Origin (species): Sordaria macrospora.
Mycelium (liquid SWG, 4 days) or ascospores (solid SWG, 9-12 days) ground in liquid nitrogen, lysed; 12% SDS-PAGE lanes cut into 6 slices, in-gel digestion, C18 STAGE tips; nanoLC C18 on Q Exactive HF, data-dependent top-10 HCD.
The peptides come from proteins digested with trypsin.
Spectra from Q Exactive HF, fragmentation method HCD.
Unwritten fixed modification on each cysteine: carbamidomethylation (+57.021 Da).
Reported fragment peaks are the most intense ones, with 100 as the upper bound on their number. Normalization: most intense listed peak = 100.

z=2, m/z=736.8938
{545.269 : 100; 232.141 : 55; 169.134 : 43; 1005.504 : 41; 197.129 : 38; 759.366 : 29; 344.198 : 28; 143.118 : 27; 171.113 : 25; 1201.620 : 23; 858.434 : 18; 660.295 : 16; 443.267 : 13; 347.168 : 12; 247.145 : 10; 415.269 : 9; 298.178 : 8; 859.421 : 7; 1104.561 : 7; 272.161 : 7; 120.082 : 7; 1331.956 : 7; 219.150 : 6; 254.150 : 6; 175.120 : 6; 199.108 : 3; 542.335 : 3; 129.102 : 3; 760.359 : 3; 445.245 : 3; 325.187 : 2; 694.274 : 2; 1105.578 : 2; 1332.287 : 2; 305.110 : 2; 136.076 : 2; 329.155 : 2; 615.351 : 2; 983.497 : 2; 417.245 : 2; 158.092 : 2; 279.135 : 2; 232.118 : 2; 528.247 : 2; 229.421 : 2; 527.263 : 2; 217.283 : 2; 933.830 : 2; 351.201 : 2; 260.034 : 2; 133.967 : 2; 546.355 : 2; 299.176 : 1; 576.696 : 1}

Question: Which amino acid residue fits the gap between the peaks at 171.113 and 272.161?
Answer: Observed 101.048, residue mass 101.048, matched to threonine (T).

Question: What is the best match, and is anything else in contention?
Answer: GITPVFVVDPTN[+0.9840]GR
Certainty: 0.99

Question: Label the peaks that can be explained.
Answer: 175.120 is y1, 232.141 is y2, 347.168 is y3, 545.269 is y5, 660.295 is y6, 759.366 is y7, 858.434 is y8, 1005.504 is y9, 1104.561 is y10, 1201.620 is y11, 171.113 is b2, 272.161 is b3, 615.351 is b6, 158.092 is y1-NH3, 329.155 is y3-H2O, 527.263 is y5-H2O, 528.247 is y5-NH3, 254.150 is b3-H2O, 351.201 is b4-H2O, 143.118 is a2, 169.134 is int PV-CO, 197.129 is int PV, 199.108 is int TP, 219.150 is int VF-CO, 247.145 is int VF, 298.178 is int TPV, 344.198 is int PVF, 443.267 is int PVFV, 445.245 is int TPVF, 542.335 is int PVFVV, 120.082 is imm. F

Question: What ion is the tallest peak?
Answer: At m/z 545.269 the ion is y5, which denotes the last 5 residues (PTNGR), charge 1+.